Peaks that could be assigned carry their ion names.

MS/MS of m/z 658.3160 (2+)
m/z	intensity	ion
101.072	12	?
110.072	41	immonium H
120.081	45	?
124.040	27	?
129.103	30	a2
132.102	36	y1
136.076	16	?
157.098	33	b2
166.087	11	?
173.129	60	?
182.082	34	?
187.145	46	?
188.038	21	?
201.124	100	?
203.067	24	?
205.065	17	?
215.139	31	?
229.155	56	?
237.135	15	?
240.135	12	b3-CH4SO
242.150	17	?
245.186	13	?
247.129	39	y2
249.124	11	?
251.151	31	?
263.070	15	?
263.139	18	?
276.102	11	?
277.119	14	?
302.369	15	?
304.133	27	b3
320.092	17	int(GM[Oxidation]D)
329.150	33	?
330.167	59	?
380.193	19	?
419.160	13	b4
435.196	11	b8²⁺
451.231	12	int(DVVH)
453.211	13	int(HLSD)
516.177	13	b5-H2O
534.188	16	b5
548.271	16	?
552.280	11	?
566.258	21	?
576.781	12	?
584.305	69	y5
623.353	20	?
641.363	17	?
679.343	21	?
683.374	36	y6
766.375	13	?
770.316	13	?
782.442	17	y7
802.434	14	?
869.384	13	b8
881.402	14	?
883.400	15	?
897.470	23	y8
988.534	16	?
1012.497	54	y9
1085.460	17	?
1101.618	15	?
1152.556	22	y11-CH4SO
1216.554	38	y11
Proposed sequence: VGM[Oxidation]DDVVHLSDL (confident, 99%)
Mods: oxidation on M3 | Formula: C55H90N14O21S | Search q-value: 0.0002 | Measured neutral mass: 1314.617 Da | Cleavage: one end was not made by the enzyme | Order not fixed by the main ion series: L9-S10

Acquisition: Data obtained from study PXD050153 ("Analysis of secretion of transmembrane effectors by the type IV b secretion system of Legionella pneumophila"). Sample organism: Legionella pneumophila. Proteins were digested with trypsin. The mass spectrometer used was Q Exactive, with HCD as the fragmentation method.